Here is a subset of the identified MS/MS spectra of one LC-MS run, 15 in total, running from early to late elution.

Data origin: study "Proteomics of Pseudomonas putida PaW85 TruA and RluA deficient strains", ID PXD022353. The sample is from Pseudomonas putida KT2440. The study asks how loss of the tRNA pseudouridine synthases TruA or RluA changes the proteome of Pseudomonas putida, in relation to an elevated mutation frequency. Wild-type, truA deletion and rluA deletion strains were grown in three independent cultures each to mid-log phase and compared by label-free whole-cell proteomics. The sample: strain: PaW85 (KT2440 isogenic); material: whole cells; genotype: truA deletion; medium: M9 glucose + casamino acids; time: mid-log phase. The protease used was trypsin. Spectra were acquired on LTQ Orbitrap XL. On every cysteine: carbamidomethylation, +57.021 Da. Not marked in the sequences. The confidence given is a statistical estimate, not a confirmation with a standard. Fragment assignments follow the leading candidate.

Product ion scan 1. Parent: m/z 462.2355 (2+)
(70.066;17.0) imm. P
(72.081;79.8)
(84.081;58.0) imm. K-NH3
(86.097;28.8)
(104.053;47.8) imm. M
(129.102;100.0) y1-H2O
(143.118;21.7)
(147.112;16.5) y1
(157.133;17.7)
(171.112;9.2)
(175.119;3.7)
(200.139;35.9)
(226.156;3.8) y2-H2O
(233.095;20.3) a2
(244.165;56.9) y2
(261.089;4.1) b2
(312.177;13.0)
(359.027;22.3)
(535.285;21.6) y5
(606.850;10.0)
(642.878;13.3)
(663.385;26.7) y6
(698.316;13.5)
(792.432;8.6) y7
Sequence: MEKYGAPK
Confidence: firm, 99%
Alternatives: none
Calculated monoisotopic mass: 922.4582 Da; Intensity explained: 59%; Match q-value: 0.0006; Source protein: Probable proton/glutamate-aspartate symporter (gltP, Q88RJ2); Location: 290-297

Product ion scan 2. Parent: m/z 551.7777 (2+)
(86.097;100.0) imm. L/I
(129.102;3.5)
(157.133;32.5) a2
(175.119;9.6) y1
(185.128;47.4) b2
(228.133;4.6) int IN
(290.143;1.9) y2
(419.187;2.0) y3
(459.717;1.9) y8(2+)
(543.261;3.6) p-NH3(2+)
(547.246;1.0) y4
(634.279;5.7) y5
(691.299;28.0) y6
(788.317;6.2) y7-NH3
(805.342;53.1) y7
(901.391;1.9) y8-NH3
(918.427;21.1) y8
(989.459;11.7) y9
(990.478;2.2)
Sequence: IAINGSQEDR
Confidence: firm, 99%
Alternatives: none
Calculated monoisotopic mass: 1101.5415 Da; Intensity explained: 98%; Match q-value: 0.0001; Source protein: Sulphite reductase hemoprotein, beta subunit (cysI, Q88KB9); Location: 168-177

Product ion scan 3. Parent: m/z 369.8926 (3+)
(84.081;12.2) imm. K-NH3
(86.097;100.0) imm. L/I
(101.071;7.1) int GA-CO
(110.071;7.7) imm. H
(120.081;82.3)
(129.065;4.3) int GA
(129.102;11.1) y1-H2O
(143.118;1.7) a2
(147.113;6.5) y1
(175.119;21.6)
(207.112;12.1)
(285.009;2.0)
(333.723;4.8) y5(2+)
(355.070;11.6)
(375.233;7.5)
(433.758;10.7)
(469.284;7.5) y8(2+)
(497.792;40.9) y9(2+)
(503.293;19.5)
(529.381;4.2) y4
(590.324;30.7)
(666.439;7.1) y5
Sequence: LGAAEHLIRK
Confidence: firm, 99%
Alternatives: none
Calculated monoisotopic mass: 1106.6560 Da; Intensity explained: 52%; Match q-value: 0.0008; Source protein: Signal peptidase I (lepB, Q88MY6); Location: 192-201

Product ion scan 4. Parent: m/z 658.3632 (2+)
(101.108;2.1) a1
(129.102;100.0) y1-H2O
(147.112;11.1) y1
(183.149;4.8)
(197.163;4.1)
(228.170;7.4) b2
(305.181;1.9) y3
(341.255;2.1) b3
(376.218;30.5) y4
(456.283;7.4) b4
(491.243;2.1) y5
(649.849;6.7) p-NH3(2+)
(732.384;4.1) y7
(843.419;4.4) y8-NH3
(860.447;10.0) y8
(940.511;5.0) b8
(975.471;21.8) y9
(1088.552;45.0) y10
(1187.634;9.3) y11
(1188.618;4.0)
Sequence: KVIDQQLDAGTK
Confidence: firm, 99%
Alternatives: none
Calculated monoisotopic mass: 1314.7143 Da; Intensity explained: 95%; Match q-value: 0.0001; Source protein: Aspartate-semialdehyde dehydrogenase (asd, Q88LE4); Location: 117-128

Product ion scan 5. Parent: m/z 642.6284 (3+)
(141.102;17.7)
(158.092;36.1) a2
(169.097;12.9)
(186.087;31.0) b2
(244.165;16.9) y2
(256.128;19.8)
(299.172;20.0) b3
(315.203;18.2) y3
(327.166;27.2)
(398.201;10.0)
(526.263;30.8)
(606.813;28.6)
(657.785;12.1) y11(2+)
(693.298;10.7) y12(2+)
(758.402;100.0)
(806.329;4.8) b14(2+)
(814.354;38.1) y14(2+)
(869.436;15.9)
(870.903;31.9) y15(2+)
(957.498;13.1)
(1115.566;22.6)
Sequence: NALNQAHCEACRADAPK
Confidence: good, 90%
Alternatives: none
Calculated monoisotopic mass: 1924.8632 Da; Intensity explained: 42%; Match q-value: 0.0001; Source protein: Pterin-4-alpha-carbinolamine dehydratase (phhB, Q88EH2); Location: 2-18
Further peaks fit a co-eluting peptide: APSAAQPSINEKA (2+, m/z 642.33): b2 169.10, b3 256.13, b4 327.17, b5 398.20, b6 526.26, y7 758.40, y9 957.50, y11 1115.57

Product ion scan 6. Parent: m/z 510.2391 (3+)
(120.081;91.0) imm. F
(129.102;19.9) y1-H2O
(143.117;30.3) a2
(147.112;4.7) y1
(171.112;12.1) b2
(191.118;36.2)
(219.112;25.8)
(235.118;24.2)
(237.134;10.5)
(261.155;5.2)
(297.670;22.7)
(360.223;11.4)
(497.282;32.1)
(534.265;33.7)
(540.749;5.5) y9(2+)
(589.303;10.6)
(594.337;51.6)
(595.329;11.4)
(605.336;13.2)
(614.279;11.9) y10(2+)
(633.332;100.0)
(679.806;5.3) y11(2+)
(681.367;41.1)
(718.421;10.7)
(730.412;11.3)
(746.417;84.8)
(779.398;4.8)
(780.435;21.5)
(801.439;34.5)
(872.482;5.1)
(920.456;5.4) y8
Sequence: VAMFCTGGIRCEK
Confidence: good, 90%
Alternatives: none
Calculated monoisotopic mass: 1527.6996 Da; Intensity explained: 24%; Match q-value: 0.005; Source protein: tRNA uridine(34) hydroxylase (trhO, Q88M17); Location: 174-186
Further peaks fit a co-eluting peptide: ERFTVLVSPHVNK (3+, m/z 509.29): y2 261.16, y3 360.22, y4 497.28, b4 534.27, y5 594.34, b5 633.33, y6 681.37, b6 746.42, y7 780.44

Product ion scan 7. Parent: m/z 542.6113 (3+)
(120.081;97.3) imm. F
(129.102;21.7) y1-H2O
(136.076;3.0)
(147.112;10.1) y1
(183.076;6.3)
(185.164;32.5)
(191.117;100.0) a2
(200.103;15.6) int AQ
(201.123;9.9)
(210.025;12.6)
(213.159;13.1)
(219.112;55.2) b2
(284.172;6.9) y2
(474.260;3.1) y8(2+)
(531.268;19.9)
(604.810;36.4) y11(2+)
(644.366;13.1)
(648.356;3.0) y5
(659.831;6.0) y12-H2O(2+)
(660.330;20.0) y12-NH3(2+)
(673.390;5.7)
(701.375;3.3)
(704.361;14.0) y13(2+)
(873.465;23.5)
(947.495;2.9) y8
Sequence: AFAQGGFADLHQVHK
Confidence: good, 90%
Alternatives: none
Calculated monoisotopic mass: 1624.8110 Da; Intensity explained: 73%; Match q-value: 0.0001; Source protein: Phospho-2-dehydro-3-deoxyheptonate aldolase (aroH, Q88LR3); Location: 170-184

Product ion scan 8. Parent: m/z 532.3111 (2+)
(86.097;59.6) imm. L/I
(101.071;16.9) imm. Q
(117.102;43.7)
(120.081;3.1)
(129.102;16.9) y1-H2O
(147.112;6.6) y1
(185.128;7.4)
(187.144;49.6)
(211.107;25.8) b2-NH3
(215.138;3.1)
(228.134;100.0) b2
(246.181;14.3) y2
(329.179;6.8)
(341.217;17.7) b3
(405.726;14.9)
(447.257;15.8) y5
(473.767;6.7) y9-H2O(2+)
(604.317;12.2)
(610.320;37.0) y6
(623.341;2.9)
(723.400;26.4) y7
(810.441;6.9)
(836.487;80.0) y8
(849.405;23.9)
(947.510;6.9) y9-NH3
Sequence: VQLLYGGSVK
Confidence: firm, 99%
Alternatives: none
Calculated monoisotopic mass: 1062.6073 Da; Intensity explained: 71%; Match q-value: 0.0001; Source protein: Triosephosphate isomerase (tpiA, Q88DV4); Location: 205-214

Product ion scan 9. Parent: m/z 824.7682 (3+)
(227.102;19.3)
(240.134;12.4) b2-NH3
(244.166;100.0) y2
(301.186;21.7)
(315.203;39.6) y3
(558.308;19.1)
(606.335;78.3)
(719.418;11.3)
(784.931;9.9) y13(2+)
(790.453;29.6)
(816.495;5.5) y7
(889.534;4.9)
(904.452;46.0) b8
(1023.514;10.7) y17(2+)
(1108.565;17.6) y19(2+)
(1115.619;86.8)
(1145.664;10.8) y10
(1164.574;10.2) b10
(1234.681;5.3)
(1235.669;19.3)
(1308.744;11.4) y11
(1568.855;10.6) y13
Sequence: KQAVDFTNPYYSNKLQFIAPK
Confidence: good, 90%
Alternatives: none
Calculated monoisotopic mass: 2471.2849 Da; Intensity explained: 49%; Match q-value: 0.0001; Source protein: L-arginine ABC transporter-periplasmic binding subunit (artJ, Q88R52); Location: 99-119

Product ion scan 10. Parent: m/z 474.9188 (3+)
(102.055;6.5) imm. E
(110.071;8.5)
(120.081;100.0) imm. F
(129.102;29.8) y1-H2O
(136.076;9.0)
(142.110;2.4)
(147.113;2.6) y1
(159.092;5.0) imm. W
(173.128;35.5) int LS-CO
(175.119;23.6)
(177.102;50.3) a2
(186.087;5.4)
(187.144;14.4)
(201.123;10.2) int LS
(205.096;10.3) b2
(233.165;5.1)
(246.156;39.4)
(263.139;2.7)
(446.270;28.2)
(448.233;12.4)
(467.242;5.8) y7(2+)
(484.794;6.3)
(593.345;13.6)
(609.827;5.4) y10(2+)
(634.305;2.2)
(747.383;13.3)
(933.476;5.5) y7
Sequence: GFATLWLSREDK
Confidence: good, 90%
Alternatives: none
Calculated monoisotopic mass: 1421.7303 Da; Intensity explained: 59%; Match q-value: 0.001; Source protein: Methylglutaconyl-CoA hydratase (liuC, Q88FM3); Location: 15-26

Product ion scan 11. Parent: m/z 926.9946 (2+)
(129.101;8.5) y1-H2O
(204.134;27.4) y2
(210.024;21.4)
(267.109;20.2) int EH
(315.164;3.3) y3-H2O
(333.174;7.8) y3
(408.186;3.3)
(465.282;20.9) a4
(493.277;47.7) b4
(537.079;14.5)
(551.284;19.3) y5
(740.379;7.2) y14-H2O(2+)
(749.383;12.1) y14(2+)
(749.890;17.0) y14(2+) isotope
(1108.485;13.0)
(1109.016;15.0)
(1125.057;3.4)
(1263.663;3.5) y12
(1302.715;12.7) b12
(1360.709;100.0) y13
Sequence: LIEHPGSLQVIDFAEGK
Confidence: good, 90%
Alternatives: none
Calculated monoisotopic mass: 1851.9731 Da; Intensity explained: 81%; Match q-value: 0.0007; Source protein: Trk system potassium uptake protein TrkA (trkA, Q88RR4); Location: 135-151

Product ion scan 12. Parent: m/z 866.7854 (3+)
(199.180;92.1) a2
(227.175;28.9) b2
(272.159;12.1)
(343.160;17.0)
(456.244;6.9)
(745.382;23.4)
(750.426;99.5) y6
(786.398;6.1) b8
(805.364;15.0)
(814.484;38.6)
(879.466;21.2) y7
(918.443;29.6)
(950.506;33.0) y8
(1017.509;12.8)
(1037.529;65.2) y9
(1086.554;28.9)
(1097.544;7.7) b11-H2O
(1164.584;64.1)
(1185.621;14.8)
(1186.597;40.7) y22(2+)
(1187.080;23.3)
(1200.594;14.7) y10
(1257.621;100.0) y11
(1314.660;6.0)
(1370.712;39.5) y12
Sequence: IIGQSSEAIESILGYSAEPELVHR
Confidence: good, 90%
Alternatives: none
Calculated monoisotopic mass: 2597.3337 Da; Intensity explained: 65%; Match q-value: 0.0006; Source protein: Glutamate 5-kinase (proB, Q88Q07); Location: 343-366
Further peaks fit a co-eluting peptide: SALFEVNNIADEIAAR (2+, m/z 866.95): b3 272.16, y7 745.38, y10 1086.55, y11 1185.62, y12 1314.66

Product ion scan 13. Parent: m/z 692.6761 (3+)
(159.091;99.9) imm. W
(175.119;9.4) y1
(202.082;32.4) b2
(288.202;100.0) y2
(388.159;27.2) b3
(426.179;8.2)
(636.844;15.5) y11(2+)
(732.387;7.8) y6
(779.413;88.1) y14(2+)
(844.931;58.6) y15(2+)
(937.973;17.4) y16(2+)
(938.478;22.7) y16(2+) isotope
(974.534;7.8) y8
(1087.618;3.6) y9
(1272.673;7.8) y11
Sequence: SNWMGDIGQLNKDLTDLR
Confidence: firm, 99%
Alternatives: none
Calculated monoisotopic mass: 2075.0106 Da; Intensity explained: 98%; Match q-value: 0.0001; Source protein: Methyl-accepting chemotaxis protein McpS (mcpS, Q88E10); Location: 43-60

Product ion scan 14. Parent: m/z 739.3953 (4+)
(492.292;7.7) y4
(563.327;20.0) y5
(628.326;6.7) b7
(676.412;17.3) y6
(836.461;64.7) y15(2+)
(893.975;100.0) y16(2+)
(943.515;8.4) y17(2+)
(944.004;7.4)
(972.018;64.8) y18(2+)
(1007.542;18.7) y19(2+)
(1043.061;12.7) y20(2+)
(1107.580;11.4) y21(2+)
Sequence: GLLDSAAIEAAGVDGSLRPEQLDLAAFVR
Confidence: good, 90%
Alternatives: none
Calculated monoisotopic mass: 2953.5509 Da; Intensity explained: 98%; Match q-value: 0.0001; Source protein: Ribosomal RNA small subunit methyltransferase A (rsmA, Q88QT6); Location: 228-256

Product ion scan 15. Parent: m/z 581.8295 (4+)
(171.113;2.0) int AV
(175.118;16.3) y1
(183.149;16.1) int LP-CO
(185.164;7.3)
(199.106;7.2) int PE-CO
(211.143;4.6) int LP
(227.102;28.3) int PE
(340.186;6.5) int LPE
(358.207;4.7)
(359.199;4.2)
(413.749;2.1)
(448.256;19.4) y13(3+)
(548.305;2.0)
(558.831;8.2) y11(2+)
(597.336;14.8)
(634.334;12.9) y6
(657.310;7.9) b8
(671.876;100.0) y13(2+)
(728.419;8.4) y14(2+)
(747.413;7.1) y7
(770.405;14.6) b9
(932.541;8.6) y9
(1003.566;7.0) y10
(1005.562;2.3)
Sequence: TGAAEAVGLVLPELAGKLTGMAVR
Confidence: good, 90%
Alternatives: none
Calculated monoisotopic mass: 2323.2934 Da; Intensity explained: 88%; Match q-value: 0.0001; Source protein: Glyceraldehyde-3-phosphate dehydrogenase (gapA, Q88P44); Location: 212-235